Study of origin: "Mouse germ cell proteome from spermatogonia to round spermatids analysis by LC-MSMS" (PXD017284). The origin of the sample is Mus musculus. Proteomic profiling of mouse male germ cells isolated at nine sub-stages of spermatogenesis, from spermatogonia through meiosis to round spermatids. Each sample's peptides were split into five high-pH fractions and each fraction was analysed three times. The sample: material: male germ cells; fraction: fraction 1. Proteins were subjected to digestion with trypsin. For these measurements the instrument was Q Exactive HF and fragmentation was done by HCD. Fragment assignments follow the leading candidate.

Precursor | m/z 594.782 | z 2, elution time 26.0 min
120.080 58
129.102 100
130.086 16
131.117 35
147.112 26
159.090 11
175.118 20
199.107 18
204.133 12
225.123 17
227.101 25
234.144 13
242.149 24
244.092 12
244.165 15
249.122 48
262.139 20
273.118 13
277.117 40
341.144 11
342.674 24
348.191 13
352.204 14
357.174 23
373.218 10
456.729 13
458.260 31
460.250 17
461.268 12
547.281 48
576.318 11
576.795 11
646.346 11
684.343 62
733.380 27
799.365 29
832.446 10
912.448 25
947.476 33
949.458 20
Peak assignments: 175.118 y1, 373.218 y3, 460.250 y4, 547.281 y5, 684.343 y6, 342.674 y6^2, 799.365 y7, 912.448 y8, 456.729 y8^2, 277.117 b2, 249.122 a2, 199.107 internal PT, 120.080 immonium F
Interpretation: FELDHSSPTR (prob. 0.99)
Formula: C51H77N15O18
Theoretical neutral mass: 1187.5571 Da
Bond coverage: 7 of 9
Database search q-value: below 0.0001
Protein match: E3 ubiquitin-protein ligase UHRF1 (Uhrf1, Q8VDF2)
Residues whose order the peaks leave open: F1-E2, P8-T9